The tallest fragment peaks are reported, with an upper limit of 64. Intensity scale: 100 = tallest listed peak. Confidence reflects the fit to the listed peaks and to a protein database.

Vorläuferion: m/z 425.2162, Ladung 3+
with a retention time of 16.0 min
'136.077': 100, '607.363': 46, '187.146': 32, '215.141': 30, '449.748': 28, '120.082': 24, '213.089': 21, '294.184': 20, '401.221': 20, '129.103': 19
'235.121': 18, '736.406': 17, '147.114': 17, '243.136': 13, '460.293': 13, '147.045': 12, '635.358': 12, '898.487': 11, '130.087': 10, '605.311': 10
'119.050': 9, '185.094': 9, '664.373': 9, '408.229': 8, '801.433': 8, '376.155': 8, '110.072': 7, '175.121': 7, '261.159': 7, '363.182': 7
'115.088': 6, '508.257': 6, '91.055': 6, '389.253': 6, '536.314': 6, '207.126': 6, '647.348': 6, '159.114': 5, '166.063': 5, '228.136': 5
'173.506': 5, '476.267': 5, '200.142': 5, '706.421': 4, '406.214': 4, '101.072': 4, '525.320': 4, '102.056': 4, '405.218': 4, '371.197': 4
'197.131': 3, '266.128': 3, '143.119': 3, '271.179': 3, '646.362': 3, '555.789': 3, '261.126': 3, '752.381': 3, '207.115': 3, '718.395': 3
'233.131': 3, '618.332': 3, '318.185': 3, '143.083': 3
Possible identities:
  YPDPHQLEFK (99%)
Chemical formula: C60H84N14O17
Explained intensity: 65%
Bond coverage: 8 of 9
Taxon: Saccharomyces cerevisiae
Peak identities: imm Q at 101.072, imm E at 102.056, imm H at 110.072, imm F at 120.082, y_1-H2O at 129.103, y_1-NH3 at 130.087, imm Y at 136.077, y_1 at 147.114, int PD-CO at 185.094, int PH-CO at 207.126, int PD at 213.089, int LE-CO at 215.141, a_2 at 233.131, int PH at 235.121, int LE at 243.136, b_2 at 261.126, int HQ at 266.128, y_2 at 294.184, int PHQ at 363.182, int QLE at 371.197, b_3 at 376.155, y_6^2+ at 401.221, y_3-H2O at 405.218, y_7^2+ at 449.748, int PHQL at 476.267, int HQLE at 508.257, y_4 at 536.314, y_9^2+ at 555.789, int PHQLE at 605.311, y_5-H2O at 646.362, y_5-NH3 at 647.348, y_5 at 664.373, int PHQLEF at 752.381, y_6 at 801.433, y_7 at 898.487

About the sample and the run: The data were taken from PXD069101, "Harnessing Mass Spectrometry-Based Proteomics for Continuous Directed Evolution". The sample is from Saccharomyces cerevisiae. Yeast OrthoRep populations carrying the Arabidopsis methionine synthases AtMS1 or AtMS2 were continuously evolved under rising selenomethionine in methionine-free medium. Label-free untargeted proteomics compared evolved with unevolved (starter) populations of each enzyme to assess target enzyme abundance and host methionine metabolic adaptation. Recorded for this sample: method: nano C18 LC, Orbitrap Fusion DDA, label-free. Digestion of the proteins employed trypsin. Fragmentation type: HCD.